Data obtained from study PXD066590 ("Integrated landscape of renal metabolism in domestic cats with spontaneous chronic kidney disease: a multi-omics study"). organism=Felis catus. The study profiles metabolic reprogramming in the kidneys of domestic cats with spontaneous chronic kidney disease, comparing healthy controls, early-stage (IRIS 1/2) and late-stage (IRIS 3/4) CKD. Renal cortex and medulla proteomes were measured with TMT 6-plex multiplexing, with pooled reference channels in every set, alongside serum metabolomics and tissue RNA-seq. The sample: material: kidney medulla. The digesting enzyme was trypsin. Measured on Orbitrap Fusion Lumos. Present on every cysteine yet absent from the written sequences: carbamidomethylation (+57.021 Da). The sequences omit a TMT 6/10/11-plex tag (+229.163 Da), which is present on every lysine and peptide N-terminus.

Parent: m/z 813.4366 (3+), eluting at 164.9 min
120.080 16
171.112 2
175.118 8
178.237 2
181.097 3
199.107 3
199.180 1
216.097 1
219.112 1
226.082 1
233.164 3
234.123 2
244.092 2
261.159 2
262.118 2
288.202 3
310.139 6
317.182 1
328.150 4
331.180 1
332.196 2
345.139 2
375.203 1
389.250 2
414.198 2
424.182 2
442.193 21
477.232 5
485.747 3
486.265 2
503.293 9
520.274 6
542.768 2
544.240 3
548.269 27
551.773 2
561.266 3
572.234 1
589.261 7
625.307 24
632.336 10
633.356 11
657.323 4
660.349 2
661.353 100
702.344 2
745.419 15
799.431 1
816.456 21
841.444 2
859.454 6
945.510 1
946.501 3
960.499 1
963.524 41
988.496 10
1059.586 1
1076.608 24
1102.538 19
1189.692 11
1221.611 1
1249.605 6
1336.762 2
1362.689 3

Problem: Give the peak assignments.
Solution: 120.080 (imm. F), 171.112 (internal PT-CO), 175.118 (y(1)), 181.097 (internal PT-H2O), 199.107 (internal PT), 216.097 (internal NT), 219.112 (internal FA), 226.082 (internal EN-H2O), 233.164 (internal FL-CO), 234.123 (internal NF-CO), 244.092 (internal EN), 261.159 (internal FL), 262.118 (internal NF), 288.202 (y(2)), 310.139 (internal PTE-H2O), 328.150 (internal PTE), 332.196 (internal IFA), 345.139 (internal TEN), 375.203 (internal NFL), 389.250 (y(3)), 442.193 (internal PTEN), 477.232 (b(2)), 486.265 (y(4)-NH3), 503.293 (y(4)), 520.274 (a(3)), 548.269 (b(3)), 589.261 (internal PTENF), 632.336 (y(5)), 633.356 (a(4)), 661.353 (b(4)), 702.344 (internal PTENFL), 745.419 (y(6)), 799.431 (y(7)-NH3), 816.456 (y(7)), 841.444 (b(6)-H2O), 859.454 (b(6)), 945.510 (y(8)-H2O), 946.501 (y(8)-NH3), 960.499 (a(7)), 963.524 (y(8)), 988.496 (b(7)), 1059.586 (y(9)-NH3), 1076.608 (y(9)), 1102.538 (b(8)), 1189.692 (y(10)), 1221.611 (a(9)), 1249.605 (b(9)), 1336.762 (y(11)), 1362.689 (b(10))

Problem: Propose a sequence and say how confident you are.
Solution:
- SCAIPTENFLIFALENTLR (99%)

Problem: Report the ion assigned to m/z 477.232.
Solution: The peak at m/z 477.232 belongs to b(2), i.e. the first 2 residues (SC), charge 1+.